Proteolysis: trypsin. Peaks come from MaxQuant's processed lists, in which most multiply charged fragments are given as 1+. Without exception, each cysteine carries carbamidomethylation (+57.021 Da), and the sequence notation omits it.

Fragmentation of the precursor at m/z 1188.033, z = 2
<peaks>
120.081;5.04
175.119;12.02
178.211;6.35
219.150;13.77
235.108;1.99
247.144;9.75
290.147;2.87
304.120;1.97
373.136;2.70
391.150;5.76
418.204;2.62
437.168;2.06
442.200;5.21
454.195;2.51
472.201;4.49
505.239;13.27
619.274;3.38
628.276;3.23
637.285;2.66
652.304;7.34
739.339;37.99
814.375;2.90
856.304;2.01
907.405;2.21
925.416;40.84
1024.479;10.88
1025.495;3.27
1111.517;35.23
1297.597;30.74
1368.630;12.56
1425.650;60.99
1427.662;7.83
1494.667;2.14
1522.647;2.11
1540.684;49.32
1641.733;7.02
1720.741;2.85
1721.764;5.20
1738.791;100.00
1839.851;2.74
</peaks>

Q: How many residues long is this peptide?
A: Its length is 21 residues.

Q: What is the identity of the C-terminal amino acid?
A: Arginine, R.

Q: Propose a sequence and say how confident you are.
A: VFSSDTPTN(+0.98)GAWSVWSFSQDR
Assignment confidence: 99%
Alternative assignments: none

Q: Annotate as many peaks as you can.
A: 120.081 immonium F, 175.119 y(1), 219.150 a(2), 235.108 internal-FS, 247.144 b(2), 290.147 y(2), 418.204 y(3), 437.168 internal-FSSD, 505.239 y(4), 619.274 b(6)-H2O, 628.276 internal-PTN(+0.98)GAW, 637.285 b(6), 652.304 y(5), 739.339 y(6), 907.405 y(7)-H2O, 925.416 y(7), 1024.479 y(8), 1111.517 y(9), 1297.597 y(10), 1368.630 y(11), 1425.650 y(12), 1540.684 y(13), 1641.733 y(14), 1721.764 y(15)-NH3, 1738.791 y(15), 1839.851 y(16)

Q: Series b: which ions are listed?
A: b2 and b6.

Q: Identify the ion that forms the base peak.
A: Ion: y(15). m/z: 1738.791. Corresponds to the last 15 residues (PTNGAWSVWSFSQDR), charge 1+.